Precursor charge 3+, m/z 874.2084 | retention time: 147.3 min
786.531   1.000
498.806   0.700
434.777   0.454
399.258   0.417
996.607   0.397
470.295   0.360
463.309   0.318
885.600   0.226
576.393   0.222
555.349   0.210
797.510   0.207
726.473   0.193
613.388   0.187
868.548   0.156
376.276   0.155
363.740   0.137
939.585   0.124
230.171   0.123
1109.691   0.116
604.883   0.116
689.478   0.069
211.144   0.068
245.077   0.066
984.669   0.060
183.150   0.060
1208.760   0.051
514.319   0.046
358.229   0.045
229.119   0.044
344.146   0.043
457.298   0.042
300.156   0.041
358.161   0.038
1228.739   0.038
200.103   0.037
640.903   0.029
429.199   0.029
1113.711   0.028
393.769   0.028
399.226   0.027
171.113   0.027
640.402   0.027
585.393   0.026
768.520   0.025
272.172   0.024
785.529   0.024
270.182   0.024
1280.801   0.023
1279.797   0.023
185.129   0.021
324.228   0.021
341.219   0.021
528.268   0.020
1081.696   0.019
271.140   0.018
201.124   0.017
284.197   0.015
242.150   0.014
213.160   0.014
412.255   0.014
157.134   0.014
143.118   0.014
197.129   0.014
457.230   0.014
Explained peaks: 376.276 = y1 | 463.309 = y2 | 576.393 = y3 | 689.478 = y4 | 786.531 = y5 | 393.769 = y5^2 | 885.600 = y6 | 984.669 = y7 | 1113.711 = y8 | 1228.739 = y9 | 358.229 = b1 | 457.298 = b2 | 514.319 = b3 | 613.388 = b4 | 726.473 = b5 | 797.510 = b6 | 868.548 = b7 | 939.585 = b8 | 996.607 = b9 | 1109.691 = b10 | 1208.760 = b11 | 1279.797 = b12 | 768.520 = y5-18 | 585.393 = a4 | 1081.696 = a10 | 143.118 = internal-GL-28 | 157.134 = internal-LA-28 | 171.113 = internal-GL | 183.150 = internal-PL-28 | 185.129 = internal-LA | 197.129 = internal-VP | 200.103 = internal-AAG | 201.124 = internal-LS | 211.144 = internal-PL | 213.160 = internal-VL | 229.119 = internal-LD | 242.150 = internal-AGL | 245.077 = internal-DE | 270.182 = internal-GVL | 271.140 = internal-AAAG | 284.197 = internal-VLA | 300.156 = internal-ALD | 324.228 = internal-PLL | 341.219 = internal-GVLA | 344.146 = internal-DEV | 358.161 = internal-LDE | 399.226 = internal-VALD | 429.199 = internal-ALDE | 457.230 = internal-LDEV | 230.171 = tag ion | 1280.801 = b12 isotope
Best match: [+229.1629]-QVGVLAAAGLVALDEVVPLLSK[+229.1629]
Confidence in the match: very strong, 99%
Calculated mass: 2619.5981 Da; Share of listed intensity explained: 65%; Bond coverage: 21 of 21; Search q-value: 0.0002; Protein's organism: Drosophila melanogaster; Measured neutral mass: 2619.603 Da; Order not fixed by the main ion series: none

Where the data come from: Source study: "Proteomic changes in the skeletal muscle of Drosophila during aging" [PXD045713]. Source species: Drosophila melanogaster. Sample conditions: run type: fraction series; strain: w1118; material: thorax (skeletal muscle), male; mixed conditions: age 1 week and 8 weeks; fraction: 13. The peptides come from proteins digested with trypsin. Instrument and fragmentation method: Orbitrap Fusion, HCD.